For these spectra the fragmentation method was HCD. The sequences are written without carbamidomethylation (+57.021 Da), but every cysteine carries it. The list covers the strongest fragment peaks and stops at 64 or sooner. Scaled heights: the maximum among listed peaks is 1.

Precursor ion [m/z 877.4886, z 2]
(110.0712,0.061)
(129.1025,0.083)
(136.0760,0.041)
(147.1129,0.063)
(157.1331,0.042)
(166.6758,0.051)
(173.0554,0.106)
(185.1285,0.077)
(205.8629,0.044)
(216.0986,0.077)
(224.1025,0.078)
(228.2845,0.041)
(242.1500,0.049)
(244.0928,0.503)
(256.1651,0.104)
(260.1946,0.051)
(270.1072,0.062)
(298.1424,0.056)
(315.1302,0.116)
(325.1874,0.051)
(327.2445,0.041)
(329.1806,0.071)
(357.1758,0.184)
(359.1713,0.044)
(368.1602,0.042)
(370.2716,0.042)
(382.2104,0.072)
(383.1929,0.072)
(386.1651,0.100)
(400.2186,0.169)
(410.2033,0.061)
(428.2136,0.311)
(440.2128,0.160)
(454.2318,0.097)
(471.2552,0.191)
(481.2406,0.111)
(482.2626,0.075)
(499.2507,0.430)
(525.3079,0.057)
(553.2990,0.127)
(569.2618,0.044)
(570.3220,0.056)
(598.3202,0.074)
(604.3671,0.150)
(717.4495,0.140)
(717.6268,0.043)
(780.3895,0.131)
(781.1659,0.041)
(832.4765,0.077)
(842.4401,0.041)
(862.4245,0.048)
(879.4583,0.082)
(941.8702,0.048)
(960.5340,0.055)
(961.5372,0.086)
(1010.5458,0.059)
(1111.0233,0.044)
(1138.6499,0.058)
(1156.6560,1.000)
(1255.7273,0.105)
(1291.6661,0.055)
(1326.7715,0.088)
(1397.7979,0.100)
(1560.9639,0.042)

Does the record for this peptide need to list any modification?
Yes, the following: deamidation on N1.

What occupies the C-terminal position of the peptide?
Lysine, written K.

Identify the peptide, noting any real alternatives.
N[+0.9840]GALAAVPVQDLGSTVIK 0.99

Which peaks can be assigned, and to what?
mz,ion
129.10,y_1-H2O+
147.11,y_1+
157.13,internal-AL-CO
173.06,b_2+
185.13,internal-AL
216.10,a_3+
242.15,internal-GAL
244.09,b_3+
256.17,internal-ALA
260.19,y_2+
325.19,internal-PVQ
329.18,a_4+
357.18,b_4+
400.22,a_5+
410.20,b_5-H2O+
428.21,b_5+
440.21,internal-PVQD
471.26,a_6+
481.24,b_6-H2O+
499.25,b_6+
553.30,internal-PVQDL
570.32,y_11-NH3++
598.32,b_7+
604.37,y_6+
717.45,y_7+
832.48,y_8+
960.53,y_9+
1138.65,y_11-H2O+
1156.66,y_11+
1255.73,y_12+
1326.77,y_13+
1397.80,y_14+

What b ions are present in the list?
b2, b3, b4, b5, b6 and b7.

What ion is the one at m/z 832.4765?
The peak at m/z 832.4765 is assigned to y_8+, which represents the last 8 residues (DLGSTVIK), charge 1+.